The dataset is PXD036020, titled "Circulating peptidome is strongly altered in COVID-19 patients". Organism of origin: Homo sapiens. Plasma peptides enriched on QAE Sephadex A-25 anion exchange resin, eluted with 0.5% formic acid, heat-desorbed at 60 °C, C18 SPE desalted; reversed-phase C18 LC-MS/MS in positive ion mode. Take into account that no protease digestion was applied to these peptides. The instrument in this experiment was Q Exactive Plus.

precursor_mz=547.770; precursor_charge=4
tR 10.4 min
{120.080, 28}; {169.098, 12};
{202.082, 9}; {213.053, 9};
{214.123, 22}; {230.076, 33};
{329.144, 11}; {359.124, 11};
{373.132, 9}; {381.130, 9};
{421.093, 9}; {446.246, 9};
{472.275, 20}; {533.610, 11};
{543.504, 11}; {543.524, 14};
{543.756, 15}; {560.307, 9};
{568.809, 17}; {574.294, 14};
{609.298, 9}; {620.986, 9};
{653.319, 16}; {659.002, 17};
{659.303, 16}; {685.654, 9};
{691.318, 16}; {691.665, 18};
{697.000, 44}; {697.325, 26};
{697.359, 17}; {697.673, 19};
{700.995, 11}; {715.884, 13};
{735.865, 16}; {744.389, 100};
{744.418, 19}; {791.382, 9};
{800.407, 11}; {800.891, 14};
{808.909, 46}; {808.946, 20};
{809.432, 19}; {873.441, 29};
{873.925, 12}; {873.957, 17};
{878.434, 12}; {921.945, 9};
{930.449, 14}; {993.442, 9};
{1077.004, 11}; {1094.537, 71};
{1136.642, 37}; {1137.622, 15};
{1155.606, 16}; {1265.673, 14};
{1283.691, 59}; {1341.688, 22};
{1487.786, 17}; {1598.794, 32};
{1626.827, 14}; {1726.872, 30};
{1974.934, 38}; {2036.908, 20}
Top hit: VNDNEEGFFSARGHRPLDK
Posterior probability: 99%
Modified residues: none; Share of listed intensity explained: 51%; Protein match: Fibrinogen beta chain (FGB, P02675); Taxon: Homo sapiens; Residues whose order the peaks leave open: S10-R15, P16-K19
Peak annotations: 120.080 = imm. F, 202.082 = ND-28 internal, 214.123 = b2, 230.076 = ND internal, 329.144 = b3, 373.132 = NEE internal, 472.275 = y4, 543.504 = parent-17(4+), 543.756 = parent-17(4+) iso1, 560.307 = y10-17(2+), 568.809 = y10(2+), 697.000 = y18(3+), 715.884 = y12(2+), 744.389 = y13(2+), 800.407 = y14-17(2+), 808.909 = y14(2+), 873.441 = y15(2+), 921.945 = y16-17(2+), 930.449 = y16(2+), 1136.642 = y10, 1265.673 = y11-18, 1283.691 = y11, 1487.786 = y13, 1598.794 = y14-18, 1974.934 = y17